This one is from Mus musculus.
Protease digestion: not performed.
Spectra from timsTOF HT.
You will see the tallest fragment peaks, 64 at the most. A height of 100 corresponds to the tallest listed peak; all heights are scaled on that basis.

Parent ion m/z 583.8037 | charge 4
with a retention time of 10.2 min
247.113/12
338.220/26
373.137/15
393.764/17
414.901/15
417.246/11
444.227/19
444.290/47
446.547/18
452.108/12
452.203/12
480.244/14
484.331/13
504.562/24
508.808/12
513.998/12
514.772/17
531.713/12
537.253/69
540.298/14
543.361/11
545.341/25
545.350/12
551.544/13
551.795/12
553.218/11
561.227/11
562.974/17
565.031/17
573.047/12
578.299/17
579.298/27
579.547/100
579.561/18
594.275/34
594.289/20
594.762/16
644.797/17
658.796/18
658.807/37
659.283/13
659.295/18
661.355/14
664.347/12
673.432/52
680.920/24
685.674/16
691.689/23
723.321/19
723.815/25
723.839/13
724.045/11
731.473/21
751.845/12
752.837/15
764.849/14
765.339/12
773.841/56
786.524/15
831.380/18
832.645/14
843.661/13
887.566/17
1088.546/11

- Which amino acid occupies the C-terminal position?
  That is glutamate (E).

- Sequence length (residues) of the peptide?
  20 residues in total.

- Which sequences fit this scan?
  RGETSGRVDDNEETIKKRLE (prob. 0.99)

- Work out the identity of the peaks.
  373.137  internal-NEE
393.764  y(6)²⁺
417.246  y(3)
444.290  y(7)²⁺
508.808  y(8)²⁺
537.253  b(10)²⁺
545.341  y(4)
579.298  precursor-H2O⁴⁺
579.547  precursor-NH3⁴⁺
594.275  b(11)²⁺
658.796  b(12)²⁺
659.295  b(12)²⁺ 13C
673.432  y(5)
723.321  b(13)²⁺
773.841  b(14)²⁺
786.524  y(6)
887.566  y(7)
1088.546  y(19)²⁺

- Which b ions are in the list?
  b10, b11, b12, b13 and b14.

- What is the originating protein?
  Adenylate kinase isoenzyme 1 (Ak1, Q9R0Y5), residues 132 to 151.

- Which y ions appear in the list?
  y3, y4, y5, y6, y7, y8 and y19.

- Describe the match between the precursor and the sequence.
  The m/z calculates to 583.8017, so the error is +3.4 ppm.